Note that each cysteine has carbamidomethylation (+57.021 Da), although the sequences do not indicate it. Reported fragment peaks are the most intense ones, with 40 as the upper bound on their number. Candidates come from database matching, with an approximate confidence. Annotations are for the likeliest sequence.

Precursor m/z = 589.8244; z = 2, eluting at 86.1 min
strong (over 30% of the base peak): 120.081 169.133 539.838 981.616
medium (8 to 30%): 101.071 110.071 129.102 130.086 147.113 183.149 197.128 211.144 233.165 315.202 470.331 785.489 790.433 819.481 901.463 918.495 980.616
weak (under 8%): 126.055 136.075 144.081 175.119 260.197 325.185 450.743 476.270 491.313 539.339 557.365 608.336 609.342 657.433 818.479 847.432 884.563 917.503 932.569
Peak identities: y1 147.113, y4 476.270, y7 790.433, y8 918.495, y1-H2O 129.102, y1-NH3 130.086, y8-NH3 901.463, y8-H2O++ 450.743, a2 233.165, imm(Q) 101.071, imm(F) 120.081
Top hit: LFQSLNSLEK (good)
Mods: none
Precursor error: -0.0 ppm
Intensity explained: 30%
Bonds covered: 4 of 9
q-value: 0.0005
Source protein: Alpha-mannosidase 2 (Man2a1, P27046)
Position in protein: 587-596
Measured neutral mass: 1177.634 Da
Residues whose order the peaks leave open: L1-F2, S4-N6, S7-E9

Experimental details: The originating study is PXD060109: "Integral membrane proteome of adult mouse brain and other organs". Sample source (organism): Mus musculus. Conditions of this sample: genotype: wild type; material: kidney; extract: integral membrane fraction (carbonate-extracted); time: adult. The peptides come from proteins digested with trypsin.